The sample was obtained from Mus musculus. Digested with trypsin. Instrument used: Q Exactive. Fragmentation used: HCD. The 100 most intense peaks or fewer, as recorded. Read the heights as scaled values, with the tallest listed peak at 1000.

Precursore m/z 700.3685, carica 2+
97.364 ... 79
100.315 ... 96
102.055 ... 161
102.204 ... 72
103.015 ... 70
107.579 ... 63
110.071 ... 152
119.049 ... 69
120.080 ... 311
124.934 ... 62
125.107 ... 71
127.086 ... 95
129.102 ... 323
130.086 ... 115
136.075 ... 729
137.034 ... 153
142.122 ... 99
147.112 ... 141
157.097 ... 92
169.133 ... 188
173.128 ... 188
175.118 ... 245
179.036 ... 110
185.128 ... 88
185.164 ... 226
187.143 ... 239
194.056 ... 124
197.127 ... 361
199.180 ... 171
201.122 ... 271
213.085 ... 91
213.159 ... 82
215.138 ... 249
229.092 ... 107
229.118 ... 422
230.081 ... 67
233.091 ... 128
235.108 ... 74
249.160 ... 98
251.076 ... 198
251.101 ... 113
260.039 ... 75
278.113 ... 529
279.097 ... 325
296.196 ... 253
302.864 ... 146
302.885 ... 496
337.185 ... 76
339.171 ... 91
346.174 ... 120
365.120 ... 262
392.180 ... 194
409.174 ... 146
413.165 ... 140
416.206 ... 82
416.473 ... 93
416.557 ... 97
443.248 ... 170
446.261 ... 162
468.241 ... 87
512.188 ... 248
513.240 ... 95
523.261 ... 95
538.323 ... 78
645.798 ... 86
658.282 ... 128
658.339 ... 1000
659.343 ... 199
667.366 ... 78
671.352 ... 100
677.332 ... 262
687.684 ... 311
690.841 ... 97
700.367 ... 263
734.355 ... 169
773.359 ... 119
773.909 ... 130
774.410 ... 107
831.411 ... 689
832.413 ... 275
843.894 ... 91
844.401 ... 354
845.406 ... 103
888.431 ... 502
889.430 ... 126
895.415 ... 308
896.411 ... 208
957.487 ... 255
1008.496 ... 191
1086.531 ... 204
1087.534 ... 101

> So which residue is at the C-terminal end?
Lysine, written K.

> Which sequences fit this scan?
{"LTVELADPDAEVK": "high, 99%"}

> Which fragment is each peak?
imm. E (102.055), y1-H2O (129.102), y1-NH3 (130.086), y1 (147.112), a2 (187.143), b2-H2O (197.127), b2 (215.138), b3-H2O (296.196), int. PDAE (413.165), b4 (443.248), y4 (446.261), b5-H2O (538.323), y6 (658.339), y6 13C (659.343), precursor(2+) (700.367), y7 (773.359), y8 (844.401), y8 13C (845.406), y9 (957.487), y10 (1086.531), y10 13C (1087.534)

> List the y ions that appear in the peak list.
y1, y4, y6, y7, y8, y9 and y10.

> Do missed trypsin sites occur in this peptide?
No missed sites.

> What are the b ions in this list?
b2 and b4.

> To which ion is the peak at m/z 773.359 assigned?
The annotation at m/z 773.359 is y7, which stands for the last 7 residues (DPDAEVK), charge 1+.